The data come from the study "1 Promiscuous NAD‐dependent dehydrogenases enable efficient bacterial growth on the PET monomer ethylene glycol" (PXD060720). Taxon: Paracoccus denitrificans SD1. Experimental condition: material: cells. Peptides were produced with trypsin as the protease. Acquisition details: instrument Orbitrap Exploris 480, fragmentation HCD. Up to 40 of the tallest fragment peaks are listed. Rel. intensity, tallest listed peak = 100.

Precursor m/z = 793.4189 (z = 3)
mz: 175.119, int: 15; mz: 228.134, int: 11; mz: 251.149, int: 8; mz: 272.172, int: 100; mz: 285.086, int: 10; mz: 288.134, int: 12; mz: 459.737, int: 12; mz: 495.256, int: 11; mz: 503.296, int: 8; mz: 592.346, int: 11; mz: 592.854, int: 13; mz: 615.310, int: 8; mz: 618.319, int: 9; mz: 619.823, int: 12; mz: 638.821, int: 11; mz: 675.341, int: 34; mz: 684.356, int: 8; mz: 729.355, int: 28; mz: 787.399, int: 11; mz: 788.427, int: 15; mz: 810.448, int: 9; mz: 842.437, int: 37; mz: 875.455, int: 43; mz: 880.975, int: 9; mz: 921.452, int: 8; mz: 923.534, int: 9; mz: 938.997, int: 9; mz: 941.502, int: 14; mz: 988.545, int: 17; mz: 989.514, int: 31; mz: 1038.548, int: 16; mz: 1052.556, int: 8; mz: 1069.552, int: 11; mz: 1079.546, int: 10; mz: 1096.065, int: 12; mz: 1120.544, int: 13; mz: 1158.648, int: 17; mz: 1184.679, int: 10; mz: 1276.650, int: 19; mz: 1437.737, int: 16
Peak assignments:
- y1 +R, 175.119
- y2 +P, 272.172
- y5 +IDD, 615.310
- y6 +N, 729.355
- y7 +I, 842.437
- y8 +V, 941.502
- y10 +GA, 1069.552
- b7, 810.448
- b8 +L, 923.534
- b11++ +EEG, 619.823
- b14 +AGA, 1437.737
- internal-IN, 228.134
Proposed peptide: ALLFDHILEEGAGAVINIDDPR
Match confidence: near certain
Modified residues: none
Calculated mass: 2377.2278 Da
Precursor mass error: +3.0 ppm
Bond coverage: 10 of 21
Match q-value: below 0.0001
Source protein: UDP-N-acetylmuramoyl-L-alanyl-D-glutamate--2,6-diaminopimelate ligase (murE, A1AZK4)
Position in protein: 219-240
Taxon: Paracoccus denitrificans
Precursor neutral mass: 2377.235 Da
Probable co-eluting peptide: HLPVVDEAGAMVGLISIGDAVSAR (3+), giving b2 251.149, y5 503.296, y6 618.319, y7 675.341, y8 788.427, y9 875.455, y10 988.545, b11 1120.544, y12 1158.648